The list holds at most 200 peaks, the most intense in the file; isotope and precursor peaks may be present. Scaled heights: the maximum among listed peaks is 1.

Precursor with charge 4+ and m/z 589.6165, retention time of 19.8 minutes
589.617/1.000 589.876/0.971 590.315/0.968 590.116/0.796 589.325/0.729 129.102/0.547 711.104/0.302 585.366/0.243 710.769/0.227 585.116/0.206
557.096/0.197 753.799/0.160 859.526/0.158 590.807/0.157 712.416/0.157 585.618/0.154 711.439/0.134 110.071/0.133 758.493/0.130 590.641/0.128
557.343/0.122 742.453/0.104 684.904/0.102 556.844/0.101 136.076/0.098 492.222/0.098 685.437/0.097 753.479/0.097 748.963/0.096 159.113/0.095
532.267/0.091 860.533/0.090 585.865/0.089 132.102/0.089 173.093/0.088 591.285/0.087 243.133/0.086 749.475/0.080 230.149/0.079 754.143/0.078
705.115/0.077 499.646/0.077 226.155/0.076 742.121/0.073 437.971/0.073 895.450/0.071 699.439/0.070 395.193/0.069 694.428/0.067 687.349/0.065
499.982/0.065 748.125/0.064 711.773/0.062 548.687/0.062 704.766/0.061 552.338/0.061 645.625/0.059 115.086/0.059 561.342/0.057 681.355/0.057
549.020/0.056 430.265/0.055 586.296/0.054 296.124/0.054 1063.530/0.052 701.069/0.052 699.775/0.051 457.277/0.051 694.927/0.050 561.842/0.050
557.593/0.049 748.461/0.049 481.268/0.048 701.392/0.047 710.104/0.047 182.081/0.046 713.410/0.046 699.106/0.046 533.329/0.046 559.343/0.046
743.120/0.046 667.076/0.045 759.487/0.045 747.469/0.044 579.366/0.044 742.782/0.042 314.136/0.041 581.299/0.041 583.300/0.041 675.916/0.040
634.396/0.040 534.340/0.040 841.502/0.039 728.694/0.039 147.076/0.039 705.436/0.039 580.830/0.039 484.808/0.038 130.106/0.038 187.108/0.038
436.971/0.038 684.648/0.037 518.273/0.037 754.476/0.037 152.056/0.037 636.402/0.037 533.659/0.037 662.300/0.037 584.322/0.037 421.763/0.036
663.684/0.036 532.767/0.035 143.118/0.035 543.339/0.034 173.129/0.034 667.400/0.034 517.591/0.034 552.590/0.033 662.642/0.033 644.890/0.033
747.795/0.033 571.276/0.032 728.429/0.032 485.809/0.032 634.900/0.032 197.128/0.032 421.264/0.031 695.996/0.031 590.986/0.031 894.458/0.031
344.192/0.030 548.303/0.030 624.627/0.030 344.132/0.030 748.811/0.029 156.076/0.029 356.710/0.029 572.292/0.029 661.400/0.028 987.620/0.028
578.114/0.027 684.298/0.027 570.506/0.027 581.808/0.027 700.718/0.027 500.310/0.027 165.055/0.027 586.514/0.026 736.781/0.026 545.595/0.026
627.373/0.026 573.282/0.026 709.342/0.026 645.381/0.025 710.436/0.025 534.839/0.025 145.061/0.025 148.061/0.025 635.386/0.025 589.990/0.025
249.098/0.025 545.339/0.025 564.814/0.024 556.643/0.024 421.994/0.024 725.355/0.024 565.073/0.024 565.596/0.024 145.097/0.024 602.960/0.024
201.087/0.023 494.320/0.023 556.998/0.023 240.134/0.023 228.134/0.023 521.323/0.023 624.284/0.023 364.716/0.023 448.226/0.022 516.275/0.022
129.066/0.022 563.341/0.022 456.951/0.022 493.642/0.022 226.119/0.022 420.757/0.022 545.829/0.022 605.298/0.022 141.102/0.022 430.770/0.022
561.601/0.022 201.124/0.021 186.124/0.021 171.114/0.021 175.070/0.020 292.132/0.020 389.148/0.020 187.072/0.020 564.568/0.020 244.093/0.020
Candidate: PKSKRDKKVSLTKTAKKGLEL
Confidence in the match: 99%
Competing matches: -
Intensity explained: 32%; Species: Homo sapiens; Measured neutral mass: 2354.437 Da; Stretches of unproven order: S3-D6, S10-L11, A15-K16, K17-L19
Identified fragments: 132.10 is y(1) | 226.16 is b(2) | 243.13 is y(2)-H2O | 356.71 is b(6)++ | 420.76 is b(7)++ | 421.26 is y(8)-H2O++ | 430.27 is y(8)++ | 430.77 is y(8)++ isotope | 456.95 is b(12)+++ | 484.81 is b(8)++ | 494.32 is y(9)++ | 499.65 is b(13)+++ | 499.98 is b(13)+++ isotope | 533.33 is b(14)+++ | 533.66 is b(14)+++ isotope | 534.34 is b(9)++ | 534.84 is b(9)++ isotope | 548.69 is y(15)+++ | 549.02 is y(15)+++ isotope | 559.34 is y(5) | 579.37 is b(5)-H2O | 585.12 is precursor-H2O++++ | 585.37 is precursor-NH3++++ | 585.62 is precursor-NH3++++ isotope | 585.87 is precursor-NH3++++ 2nd isotope | 589.62 is precursor++++ | 634.40 is b(11)++ | 634.90 is b(11)++ isotope | 644.89 is y(12)++ | 675.92 is b(12)-H2O++ | 694.43 is y(13)++ | 694.93 is y(13)++ isotope | 699.11 is b(19)+++ | 699.44 is b(19)+++ isotope | 699.78 is b(19)+++ 2nd isotope | 710.77 is y(19)+++ | 711.10 is y(19)+++ isotope | 711.44 is y(19)+++ 2nd isotope | 711.77 is y(19)+++ 3rd isotope | 712.42 is b(6) | 742.12 is b(20)+++ | 742.45 is b(20)+++ isotope | 742.78 is b(20)+++ 2nd isotope | 743.12 is b(20)+++ 3rd isotope | 748.96 is b(13)++ | 749.48 is y(14)-H2O++ | 753.48 is y(20)+++ | 841.50 is y(8)-H2O | 859.53 is y(8) | 860.53 is y(8) isotope | 987.62 is y(9)

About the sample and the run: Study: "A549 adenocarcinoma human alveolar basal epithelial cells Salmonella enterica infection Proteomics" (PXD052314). Species in the dataset: Escherichia coli and Homo sapiens. Experimental condition: strain: A549; material: cells. Measurement was carried out with no protease digestion. Fragmentation was carried out by HCD, with Orbitrap Exploris 480 as the instrument.